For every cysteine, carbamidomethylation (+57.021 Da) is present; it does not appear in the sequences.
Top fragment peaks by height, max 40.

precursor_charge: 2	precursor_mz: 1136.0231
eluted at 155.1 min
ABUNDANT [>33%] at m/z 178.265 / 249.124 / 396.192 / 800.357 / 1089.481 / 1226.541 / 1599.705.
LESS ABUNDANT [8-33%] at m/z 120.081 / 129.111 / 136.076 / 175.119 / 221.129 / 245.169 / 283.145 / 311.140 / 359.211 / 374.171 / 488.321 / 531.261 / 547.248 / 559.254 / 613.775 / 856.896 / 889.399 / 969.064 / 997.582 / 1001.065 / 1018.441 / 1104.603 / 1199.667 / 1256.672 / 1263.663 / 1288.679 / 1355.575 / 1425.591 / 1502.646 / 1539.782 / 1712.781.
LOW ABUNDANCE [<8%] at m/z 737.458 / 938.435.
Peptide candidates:
1. TFFYLPFEHAENLDEQDR, 99%
Modified residues: none | Formula: C104H143N25O33 | Calculated monoisotopic mass: 2270.0280 Da | From protein: Hypothetical conserved protein (RHE_CH02538, Q2K773) | Protein positions: 110-127 | Taxon: Rhizobium etli | Residues whose order the peaks leave open: T1-F2, N12-D14, E15-D17
Peak annotations:
| m/z | ion |
|---|---|
| 175.119 | y1 |
| 547.248 | y4 |
| 889.399 | y7 |
| 1018.441 | y8 |
| 1089.481 | y9 |
| 1226.541 | y10 |
| 613.775 | y10^2+ |
| 1355.575 | y11 |
| 1502.646 | y12 |
| 1599.705 | y13 |
| 800.357 | y13^2+ |
| 1712.781 | y14 |
| 856.896 | y14^2+ |
| 938.435 | y15^2+ |
| 249.124 | b2 |
| 396.192 | b3 |
| 559.254 | b4 |
| 221.129 | a2 |
| 531.261 | a4 |
| 283.145 | internal FY-28 |
| 311.140 | internal FY |
| 374.171 | internal PFE |
| 120.081 | F immonium |
| 136.076 | Y immonium |

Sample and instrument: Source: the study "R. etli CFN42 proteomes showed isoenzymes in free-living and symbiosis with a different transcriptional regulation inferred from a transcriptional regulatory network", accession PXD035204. Sample organism: Rhizobium etli CFN 42. Sample details: strain: CFN42; material: free-living cells; setting: free-living culture; time: 6 h growth; medium: minimal medium with ammonium chloride and succinate. Proteolytic enzyme: trypsin. The peptide ions were fragmented by HCD; the mass spectrometer was LTQ.